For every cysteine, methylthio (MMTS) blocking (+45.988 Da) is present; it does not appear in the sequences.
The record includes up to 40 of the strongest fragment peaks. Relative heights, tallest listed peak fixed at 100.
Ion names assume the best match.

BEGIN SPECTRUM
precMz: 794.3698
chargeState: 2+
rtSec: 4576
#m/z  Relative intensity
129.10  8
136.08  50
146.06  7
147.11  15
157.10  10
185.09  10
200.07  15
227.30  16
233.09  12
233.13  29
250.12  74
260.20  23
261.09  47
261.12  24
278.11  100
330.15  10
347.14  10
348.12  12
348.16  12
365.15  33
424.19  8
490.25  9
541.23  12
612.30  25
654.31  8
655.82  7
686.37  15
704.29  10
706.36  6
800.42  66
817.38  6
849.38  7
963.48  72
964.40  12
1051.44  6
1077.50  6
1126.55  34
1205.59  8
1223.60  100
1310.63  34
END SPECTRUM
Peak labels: 129.10 -> y1-H2O+, 136.08 -> Imm-Y, 147.11 -> y1+, 157.10 -> int(SP-CO), 185.09 -> int(SP), 233.13 -> int(PY-CO), 250.12 -> a2+, 260.20 -> y2+, 261.09 -> b2-NH3+, 261.12 -> int(PY), 278.11 -> b2+, 330.15 -> int(YSP-H2O), 347.14 -> b3-H2O+, 348.12 -> b3-NH3+, 348.16 -> int(YSP), 365.15 -> b3+, 424.19 -> int(PYY), 490.25 -> y4+, 612.30 -> y10++, 655.82 -> y11++, 686.37 -> y6+, 800.42 -> y7+, 963.48 -> y8+, 1126.55 -> y9+, 1205.59 -> y10-H2O+, 1223.60 -> y10+, 1310.63 -> y11+
Proposed sequence: NYSPYYNT[-18.0106]IDDLK
Certainty: 85%
Elemental formula: C73H102N16O24
Error: -0.2 ppm
Explained intensity: 87%
Bonds covered: 9 of 12
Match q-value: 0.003
Source protein: Keratin, type I cytoskeletal 9 (KRT9, P35527)
Organism: Homo sapiens
Measured neutral mass: 1586.725 Da

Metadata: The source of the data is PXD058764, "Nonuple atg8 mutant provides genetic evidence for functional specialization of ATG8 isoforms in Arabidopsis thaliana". Organism(s): Arabidopsis thaliana. Sample details: strain: Col-0; material: seedlings, 7-day-old; extract: streptavidin pull-down of biotinylated proteins, on-bead trypsin digest. Digestion: trypsin. Fragmentation by HCD; spectra measured on Orbitrap Exploris 480.